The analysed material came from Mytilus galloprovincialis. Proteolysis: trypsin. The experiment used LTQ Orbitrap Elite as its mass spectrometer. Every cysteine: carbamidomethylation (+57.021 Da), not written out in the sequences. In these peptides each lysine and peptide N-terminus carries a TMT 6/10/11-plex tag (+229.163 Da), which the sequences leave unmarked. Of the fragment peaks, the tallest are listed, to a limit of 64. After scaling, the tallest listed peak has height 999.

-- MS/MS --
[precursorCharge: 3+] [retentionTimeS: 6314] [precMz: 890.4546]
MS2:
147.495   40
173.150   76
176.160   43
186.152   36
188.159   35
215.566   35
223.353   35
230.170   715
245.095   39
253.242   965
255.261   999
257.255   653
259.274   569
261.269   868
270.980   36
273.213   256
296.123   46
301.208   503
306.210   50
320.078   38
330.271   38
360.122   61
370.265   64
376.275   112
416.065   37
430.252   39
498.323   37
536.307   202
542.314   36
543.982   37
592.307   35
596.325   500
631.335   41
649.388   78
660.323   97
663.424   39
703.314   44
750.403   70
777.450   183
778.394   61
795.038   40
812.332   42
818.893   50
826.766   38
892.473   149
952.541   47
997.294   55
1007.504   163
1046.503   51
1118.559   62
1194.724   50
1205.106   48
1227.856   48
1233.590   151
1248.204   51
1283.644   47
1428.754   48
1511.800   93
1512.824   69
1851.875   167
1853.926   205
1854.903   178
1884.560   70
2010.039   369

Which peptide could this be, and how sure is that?
#1 APM(ox)DPGSGEAFKDDQICK (0.99)

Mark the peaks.
* 230.170 = intact tag
* 273.213 = a1
* 301.208 = b1
* 360.122 = internal PM(ox)D
* 370.265 = a2
* 376.275 = y1
* 536.307 = y2
* 596.325 = b4-CH4SO
* 649.388 = y3
* 660.323 = b4
* 750.403 = b6-CH4SO
* 777.450 = y4
* 892.473 = y5
* 1007.504 = y6
* 2010.039 = y14

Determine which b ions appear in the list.
b1 and b4.

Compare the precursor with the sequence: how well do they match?
Referenced to the computed m/z of 890.4555, the error is -1.0 ppm.